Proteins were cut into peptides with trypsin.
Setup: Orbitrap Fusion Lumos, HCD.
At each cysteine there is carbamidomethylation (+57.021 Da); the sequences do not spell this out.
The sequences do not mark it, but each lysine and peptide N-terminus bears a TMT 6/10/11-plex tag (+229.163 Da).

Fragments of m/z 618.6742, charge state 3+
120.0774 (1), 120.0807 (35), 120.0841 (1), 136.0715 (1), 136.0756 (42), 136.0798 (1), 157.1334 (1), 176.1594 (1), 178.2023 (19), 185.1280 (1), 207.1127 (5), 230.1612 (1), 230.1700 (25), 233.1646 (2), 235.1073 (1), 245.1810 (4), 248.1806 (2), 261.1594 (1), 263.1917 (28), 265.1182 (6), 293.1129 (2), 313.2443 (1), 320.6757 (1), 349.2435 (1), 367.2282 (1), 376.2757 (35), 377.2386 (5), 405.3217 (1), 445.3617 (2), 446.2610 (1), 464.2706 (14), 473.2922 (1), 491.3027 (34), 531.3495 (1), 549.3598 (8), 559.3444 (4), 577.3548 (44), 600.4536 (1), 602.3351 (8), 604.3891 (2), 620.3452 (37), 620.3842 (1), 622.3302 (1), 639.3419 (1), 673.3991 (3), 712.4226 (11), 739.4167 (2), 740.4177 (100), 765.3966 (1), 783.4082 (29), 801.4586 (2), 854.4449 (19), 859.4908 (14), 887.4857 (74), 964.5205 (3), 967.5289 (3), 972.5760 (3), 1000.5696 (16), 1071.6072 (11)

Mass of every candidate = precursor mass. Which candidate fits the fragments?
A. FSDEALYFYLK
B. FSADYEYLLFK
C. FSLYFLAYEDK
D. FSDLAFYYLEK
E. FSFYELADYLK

Option: C; peptide: FSLYFLAYEDK. Series b and y, matched ions: 4 for A, 3 for B, 13 for C, 3 for D and 5 for E.

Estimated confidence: very strong
Ion assignments: [(120.0807, "imm. F"), (136.0756, "imm. Y"), (157.1334, "int. LA-CO"), (185.1280, "int. LA"), (207.1127, "int. AY-CO"), (230.1700, "cleaved tag"), (233.1646, "int. FL-CO"), (235.1073, "int. AY"), (261.1594, "int. FL"), (265.1182, "int. YE-CO"), (293.1129, "int. YE"), (349.2435, "a1+"), (376.2757, "y1+"), (377.2386, "b1+"), (446.2610, "b2-H2O+"), (464.2706, "b2+"), (473.2922, "y2-H2O+"), (491.3027, "y2+"), (549.3598, "a3+"), (559.3444, "b3-H2O+"), (577.3548, "b3+"), (602.3351, "y3-H2O+"), (620.3452, "y3+"), (712.4226, "a4+"), (740.4177, "b4+"), (765.3966, "y4-H2O+"), (783.4082, "y4+"), (854.4449, "y5+"), (859.4908, "a5+"), (887.4857, "b5+"), (967.5289, "y6+"), (972.5760, "a6+"), (1000.5696, "b6+"), (1071.6072, "b7+")]